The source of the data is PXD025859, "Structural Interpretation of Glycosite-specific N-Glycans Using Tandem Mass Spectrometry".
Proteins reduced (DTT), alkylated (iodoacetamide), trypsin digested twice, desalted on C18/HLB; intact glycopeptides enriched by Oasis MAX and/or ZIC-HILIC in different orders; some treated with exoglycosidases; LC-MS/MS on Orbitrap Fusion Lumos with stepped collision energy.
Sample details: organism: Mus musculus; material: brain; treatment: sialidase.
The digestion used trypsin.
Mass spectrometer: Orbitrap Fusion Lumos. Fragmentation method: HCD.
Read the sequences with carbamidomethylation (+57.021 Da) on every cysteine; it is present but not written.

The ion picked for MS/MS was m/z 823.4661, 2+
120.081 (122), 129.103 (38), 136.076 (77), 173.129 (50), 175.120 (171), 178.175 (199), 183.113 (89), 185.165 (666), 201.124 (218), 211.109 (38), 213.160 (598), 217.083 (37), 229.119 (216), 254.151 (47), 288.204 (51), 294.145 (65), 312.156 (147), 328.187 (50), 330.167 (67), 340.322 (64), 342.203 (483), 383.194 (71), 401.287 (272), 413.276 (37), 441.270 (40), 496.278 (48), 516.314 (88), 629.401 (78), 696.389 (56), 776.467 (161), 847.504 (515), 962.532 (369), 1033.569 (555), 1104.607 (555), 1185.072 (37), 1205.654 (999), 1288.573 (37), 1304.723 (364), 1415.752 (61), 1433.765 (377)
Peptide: IVQ[Deamidated]VTAADAFLDLIR - very high, 99%
Modified residues: deamidation on Q3
Calculated monoisotopic mass: 1644.9087 Da
Share of listed intensity explained: 90%
Backbone bonds with an ion: 13 of 14
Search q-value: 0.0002
Order not shown by the fragments: I1-V2
Fragment matches: 1205.654 is y11, 185.165 is a2, 213.160 is b2, 1033.569 is y9, 1104.607 is y10, 847.504 is y7, 342.203 is b3, 1433.765 is y13, 962.532 is y8, 1304.723 is y12, 401.287 is y3, 201.124 is int. VT, 229.119 is int. VQ[Deamidated], 175.120 is y1, 776.467 is y6, 312.156 is int. Q[Deamidated]VT-H2O, 120.081 is imm. F, 183.113 is int. VT-H2O, 516.314 is y4, 629.401 is y5, 330.167 is int. Q[Deamidated]VT, 1415.752 is y13-H2O, 288.204 is y2, 328.187 is int. VQ[Deamidated]V, 173.129 is int. VT-CO, 441.270 is b4, 413.276 is a4